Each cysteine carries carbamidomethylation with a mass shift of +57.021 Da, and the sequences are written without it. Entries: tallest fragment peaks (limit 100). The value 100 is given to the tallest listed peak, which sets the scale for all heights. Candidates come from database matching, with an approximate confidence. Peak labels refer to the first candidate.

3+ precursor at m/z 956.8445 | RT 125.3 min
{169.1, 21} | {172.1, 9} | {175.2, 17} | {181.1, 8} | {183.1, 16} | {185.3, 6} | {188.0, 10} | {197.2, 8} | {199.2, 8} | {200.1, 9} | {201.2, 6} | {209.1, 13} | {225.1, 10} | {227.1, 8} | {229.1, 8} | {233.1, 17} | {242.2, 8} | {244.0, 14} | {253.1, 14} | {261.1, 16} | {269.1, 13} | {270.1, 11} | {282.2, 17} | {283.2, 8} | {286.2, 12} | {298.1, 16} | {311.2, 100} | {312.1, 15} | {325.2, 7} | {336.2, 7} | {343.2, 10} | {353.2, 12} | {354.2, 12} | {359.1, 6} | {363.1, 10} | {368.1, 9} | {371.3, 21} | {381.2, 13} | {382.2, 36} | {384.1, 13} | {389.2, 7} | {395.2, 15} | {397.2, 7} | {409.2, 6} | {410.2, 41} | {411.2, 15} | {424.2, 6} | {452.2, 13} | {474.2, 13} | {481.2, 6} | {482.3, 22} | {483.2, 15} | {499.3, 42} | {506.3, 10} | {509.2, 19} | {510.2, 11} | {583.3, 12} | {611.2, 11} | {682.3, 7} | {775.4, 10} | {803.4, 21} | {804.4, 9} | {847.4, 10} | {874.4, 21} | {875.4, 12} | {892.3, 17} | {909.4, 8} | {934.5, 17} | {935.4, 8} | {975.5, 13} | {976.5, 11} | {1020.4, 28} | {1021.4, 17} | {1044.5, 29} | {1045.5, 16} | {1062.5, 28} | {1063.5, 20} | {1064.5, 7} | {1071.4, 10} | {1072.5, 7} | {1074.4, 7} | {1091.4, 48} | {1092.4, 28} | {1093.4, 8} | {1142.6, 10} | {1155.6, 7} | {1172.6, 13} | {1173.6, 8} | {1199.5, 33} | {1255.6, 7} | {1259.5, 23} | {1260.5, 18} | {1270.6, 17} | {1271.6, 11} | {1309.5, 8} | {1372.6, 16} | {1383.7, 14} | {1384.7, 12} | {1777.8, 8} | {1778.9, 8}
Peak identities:
mz,ion
311.2,b3
1091.4,b10
499.3,y4
410.2,b4
382.2,a4
1199.5,y10
1044.5,y9-18
1092.4,b10 iso1
1020.4,b9
1062.5,y9
1259.5,b12
482.3,y4-17
874.4,y7
1063.5,y9 iso1
509.2,b5
1260.5,b12 iso1
1270.6,y11
892.3,b8
1021.4,b9 iso1
183.1,b2
1372.6,b13
411.2,b4 iso1
1383.7,y12
975.5,y8
1384.7,y12 iso1
875.4,y7 iso1
1271.6,y11 iso1
976.5,y8 iso1
775.4,y6
1777.8,y16
1778.9,y16 iso1
389.2,b7^2
1074.4,b10-17
Interpretation: [Gln->pyro-Glu]-QAQVVMHDQAPALIIAHSTVFEPVRK 0.99
Elemental formula: C129H206N36O36S
Calculated mass: 2867.5116 Da
Precursor mass error: +0.0 ppm
Intensity explained: 51%
Bond coverage: 18 of 25
From protein: Dipeptide-binding protein (dppA, P23847)
Residues: 489-514
Organism: Escherichia coli

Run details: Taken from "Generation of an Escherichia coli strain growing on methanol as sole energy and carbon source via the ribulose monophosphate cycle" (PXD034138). Source species: Escherichia coli. Sample details: material: cells. Digestion of the proteins employed trypsin. Data were collected on Orbitrap Fusion Lumos. Fragment m/z values are accurate only to about 0.5.